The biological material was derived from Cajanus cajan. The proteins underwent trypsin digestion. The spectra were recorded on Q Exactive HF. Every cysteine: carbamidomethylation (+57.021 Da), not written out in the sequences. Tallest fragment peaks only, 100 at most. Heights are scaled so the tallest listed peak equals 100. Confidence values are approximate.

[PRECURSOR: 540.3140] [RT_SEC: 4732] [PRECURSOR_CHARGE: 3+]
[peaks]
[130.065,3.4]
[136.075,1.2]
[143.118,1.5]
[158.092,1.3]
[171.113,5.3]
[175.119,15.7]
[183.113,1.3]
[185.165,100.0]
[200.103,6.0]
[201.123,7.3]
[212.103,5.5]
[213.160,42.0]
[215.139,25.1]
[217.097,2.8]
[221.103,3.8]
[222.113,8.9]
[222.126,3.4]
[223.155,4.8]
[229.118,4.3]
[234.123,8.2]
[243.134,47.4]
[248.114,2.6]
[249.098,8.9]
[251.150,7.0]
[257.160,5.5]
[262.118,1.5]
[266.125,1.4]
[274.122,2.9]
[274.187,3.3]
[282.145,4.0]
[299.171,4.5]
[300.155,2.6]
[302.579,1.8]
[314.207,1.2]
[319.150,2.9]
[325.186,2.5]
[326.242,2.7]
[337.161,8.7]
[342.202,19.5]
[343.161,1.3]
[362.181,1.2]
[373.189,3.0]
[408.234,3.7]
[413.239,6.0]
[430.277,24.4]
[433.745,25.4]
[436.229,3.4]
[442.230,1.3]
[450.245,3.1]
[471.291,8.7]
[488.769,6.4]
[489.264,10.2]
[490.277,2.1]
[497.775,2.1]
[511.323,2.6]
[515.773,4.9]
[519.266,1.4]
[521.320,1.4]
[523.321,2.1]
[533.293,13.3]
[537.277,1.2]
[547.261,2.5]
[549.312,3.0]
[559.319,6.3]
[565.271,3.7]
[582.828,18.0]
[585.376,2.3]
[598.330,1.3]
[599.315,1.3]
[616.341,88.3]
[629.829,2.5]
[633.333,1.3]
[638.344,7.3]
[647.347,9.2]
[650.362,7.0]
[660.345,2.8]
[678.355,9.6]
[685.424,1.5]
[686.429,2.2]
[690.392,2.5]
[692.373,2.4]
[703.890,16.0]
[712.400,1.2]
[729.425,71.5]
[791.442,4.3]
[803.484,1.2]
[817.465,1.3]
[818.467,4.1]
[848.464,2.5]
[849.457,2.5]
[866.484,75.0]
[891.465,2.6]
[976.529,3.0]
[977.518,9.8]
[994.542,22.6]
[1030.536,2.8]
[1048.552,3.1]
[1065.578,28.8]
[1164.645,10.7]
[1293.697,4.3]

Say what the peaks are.
143.118 -> VA-CO internal; 158.092 -> y1-NH3; 171.113 -> VA internal; 175.119 -> y1; 185.165 -> a2; 200.103 -> AQ internal; 201.123 -> EV-CO internal; 213.160 -> b2; 215.139 -> LE-CO internal; 223.155 -> HL-CO internal; 229.118 -> EV internal; 243.134 -> LE internal; 251.150 -> HL internal; 257.160 -> y2-NH3; 266.125 -> QH internal; 274.187 -> y2; 282.145 -> EVA-H2O internal; 299.171 -> VAQ internal; 300.155 -> EVA internal; 326.242 -> b3; 337.161 -> AQH internal; 342.202 -> VLE internal; 343.161 -> GEGV internal; 413.239 -> LEVA internal; 430.277 -> y4; 433.745 -> y8++; 436.229 -> VAQH internal; 450.245 -> AQHL internal; 488.769 -> y9-H2O++; 489.264 -> y9-NH3++; 497.775 -> y9++; 533.293 -> y10++; 559.319 -> y5; 582.828 -> y11++; 598.330 -> y6-H2O; 599.315 -> y6-NH3; 616.341 -> y6; 638.344 -> y12-H2O++; 647.347 -> y12++; 703.890 -> y13++; 712.400 -> y7-NH3; 729.425 -> y7; 849.457 -> y8-NH3; 866.484 -> y8; 976.529 -> y9-H2O; 977.518 -> y9-NH3; 994.542 -> y9; 1048.552 -> y10-NH3; 1065.578 -> y10; 1164.645 -> y11; 1293.697 -> y12

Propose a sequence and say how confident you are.
LVLEVAQHLGEGVVR (prob. 0.99)